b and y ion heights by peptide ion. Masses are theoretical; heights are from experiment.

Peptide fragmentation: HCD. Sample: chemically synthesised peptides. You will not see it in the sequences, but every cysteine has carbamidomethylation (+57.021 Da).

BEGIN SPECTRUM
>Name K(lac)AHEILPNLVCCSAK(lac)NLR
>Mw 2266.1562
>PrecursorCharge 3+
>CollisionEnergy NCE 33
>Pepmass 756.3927
Ion m/z	height	label
1406.688	3.3	y11
1187.678	9.7	b10
1088.610	28.8	b9
975.526	72.8	b8
861.483	1.5	b7
764.430	100.0	b6
760.431	40.5	y6
752.374	3.7	y12++
673.399	17.4	y5
651.346	32.5	b5
602.362	14.9	y4
594.343	0.8	b10++
544.809	17.8	b9++
538.262	16.5	b4
488.267	18.0	b8++
460.735	1.1	y7++
431.245	13.2	b7++
409.219	5.5	b3
402.246	14.5	y3
382.719	2.5	b6++
288.203	5.8	y2
272.160	0.9	b2
175.119	14.6	y1
END SPECTRUM

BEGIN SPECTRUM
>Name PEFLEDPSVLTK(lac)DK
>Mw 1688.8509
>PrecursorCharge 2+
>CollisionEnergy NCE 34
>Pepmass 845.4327
Ion m/z	height	label
1316.694	12.3	y11
1203.610	18.4	y10
1074.568	20.2	y9
959.541	92.2	y8
731.325	18.0	b6
676.388	19.2	y5
563.304	21.0	y4
487.255	8.3	b4
462.256	15.9	y3
374.171	68.5	b3
227.103	100.0	b2
147.113	22.9	y1
END SPECTRUM

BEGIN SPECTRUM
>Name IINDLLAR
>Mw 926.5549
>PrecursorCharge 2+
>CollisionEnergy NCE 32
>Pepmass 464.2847
Ion m/z	height	label
814.478	19.7	y7
701.394	100.0	y6
587.351	12.5	y5
472.324	18.4	y4
456.245	3.9	b4
407.743	1.5	y7++
359.240	6.5	y3
351.201	0.8	y6++
341.218	3.9	b3
246.156	5.1	y2
227.175	12.4	b2
175.119	20.3	y1
END SPECTRUM

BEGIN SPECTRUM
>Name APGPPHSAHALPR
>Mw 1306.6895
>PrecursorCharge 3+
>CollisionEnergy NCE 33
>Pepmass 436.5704
Ion m/z	height	label
985.533	100.0	y9
888.480	40.0	y8
751.421	72.7	y7
664.389	23.1	y6
644.315	3.0	b7
618.833	2.7	y12++
593.352	32.2	y5
570.307	64.0	y11++
557.283	1.9	b6
541.796	64.8	y10++
493.270	61.8	y9++
456.293	45.1	y4
444.744	44.5	y8++
426.709	4.7	b9++
385.256	13.7	y3
376.214	9.1	y7++
332.698	2.4	y6++
297.180	20.1	y5++
272.172	22.9	y2
226.119	4.8	b3
175.119	17.6	y1
169.097	14.2	b2
END SPECTRUM

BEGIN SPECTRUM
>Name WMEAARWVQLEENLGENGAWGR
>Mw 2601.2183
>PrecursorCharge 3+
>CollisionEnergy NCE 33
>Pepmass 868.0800
Ion m/z	height	label
1208.577	31.2	y21++
1143.057	97.1	y20++
1078.535	100.0	y19++
1043.017	84.5	y18++
959.469	3.1	y9
518.207	15.1	b4
447.170	35.6	b3
318.127	38.7	b2
175.119	29.9	y1
END SPECTRUM

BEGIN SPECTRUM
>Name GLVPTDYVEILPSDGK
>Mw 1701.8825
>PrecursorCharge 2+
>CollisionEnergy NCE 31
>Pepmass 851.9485
Ion m/z	height	label
1499.763	0.3	b14
1433.716	23.1	y13
1336.663	7.8	y12
1235.615	11.6	y11
1120.589	10.5	y10
974.483	1.3	b9
957.525	17.0	y9
858.457	33.9	y8
845.440	0.5	b8
823.438	1.6	y15++
766.896	4.3	y14++
746.372	1.2	b7
729.414	21.5	y7
717.362	20.3	y13++
616.330	40.5	y6
583.309	2.3	b6
503.246	100.0	y5
479.266	1.1	y9++
406.193	11.1	y4
367.234	0.9	b4
319.161	10.0	y3
270.181	11.7	b3
204.134	16.7	y2
171.113	67.0	b2
147.113	7.0	y1
END SPECTRUM

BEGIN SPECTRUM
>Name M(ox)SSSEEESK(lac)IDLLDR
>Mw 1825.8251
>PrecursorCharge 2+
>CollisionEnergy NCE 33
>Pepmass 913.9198
Ion m/z	height	label
1679.797	13.0	y14
1592.765	40.6	y13
1505.733	53.7	y12
1418.701	48.0	y11
1289.658	94.8	y10
1160.616	81.2	y9
1031.573	100.0	y8
944.541	40.7	y7
744.425	71.9	y6
667.224	5.2	b6
631.341	91.3	y5
538.181	7.4	b5
516.314	78.5	y4
409.139	3.8	b4
403.230	37.0	y3
322.107	15.8	b3
290.146	29.5	y2
235.075	89.8	b2
175.119	68.7	y1
END SPECTRUM

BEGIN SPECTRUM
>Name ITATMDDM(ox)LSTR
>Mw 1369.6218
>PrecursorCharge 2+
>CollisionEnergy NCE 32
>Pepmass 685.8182
Ion m/z	height	label
1257.545	34.0	y11
1156.497	85.9	y10
1085.460	76.2	y9
984.412	68.5	y8
895.354	2.1	b8
853.372	99.5	y7
738.345	49.4	y6
633.291	2.3	b6
629.276	7.8	y11++
623.318	30.2	y5
578.752	7.8	y10++
543.234	17.5	y9++
518.264	0.6	b5
492.710	19.7	y8++
476.283	19.9	y4
363.199	28.5	y3
286.176	26.5	b3
276.167	21.0	y2
215.139	100.0	b2
175.119	57.5	y1
END SPECTRUM

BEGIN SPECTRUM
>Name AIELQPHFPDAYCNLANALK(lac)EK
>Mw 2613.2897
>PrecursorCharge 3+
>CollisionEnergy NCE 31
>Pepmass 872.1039
Ion m/z	height	label
1542.705	4.0	b13
1382.674	16.4	b12
1219.611	47.3	b11
1072.600	14.6	y9
981.973	10.3	y16++
958.557	35.4	y8
936.494	16.9	b8
845.473	100.0	y7
828.877	50.9	b14++
774.436	27.6	y6
660.393	54.7	y5
589.356	21.6	y4
555.314	10.6	b5
476.271	14.3	y3
314.171	59.1	b3
276.155	9.2	y2
185.128	70.8	b2
END SPECTRUM

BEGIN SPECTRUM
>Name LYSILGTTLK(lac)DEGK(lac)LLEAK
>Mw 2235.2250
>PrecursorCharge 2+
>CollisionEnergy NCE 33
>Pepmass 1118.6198
Ion m/z	height	label
1759.969	21.0	y15
1646.885	58.3	y14
1589.863	20.9	y13
1488.816	27.0	y12
1387.768	28.2	y11
1274.684	52.7	y10
1074.568	53.2	y9
959.541	36.3	y8
832.443	2.2	b14++
830.498	38.4	y7
773.477	12.7	y6
590.355	3.9	b5
573.361	34.1	y5
477.271	19.4	b4
460.277	39.0	y4
364.187	100.0	b3
347.193	16.1	y3
277.155	73.6	b2
218.150	34.5	y2
147.113	16.0	y1
END SPECTRUM

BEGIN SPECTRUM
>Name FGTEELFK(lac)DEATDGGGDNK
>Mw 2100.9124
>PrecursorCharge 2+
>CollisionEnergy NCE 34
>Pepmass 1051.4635
Ion m/z	height	label
1667.740	14.3	y15
1538.697	29.5	y14
1425.613	73.3	y13
1278.544	87.9	y12
1078.428	84.7	y11
963.401	37.7	y10
835.365	17.9	b15++
834.373	40.6	y15++
834.359	40.6	y9
763.322	42.4	y8
677.314	8.2	b6
662.274	47.5	y7
564.230	18.9	b5
547.247	100.0	y6
490.226	13.9	y5
435.187	13.8	b4
433.204	15.7	y4
306.145	18.8	b3
261.156	36.8	y2
205.097	19.0	b2
147.113	9.9	y1
END SPECTRUM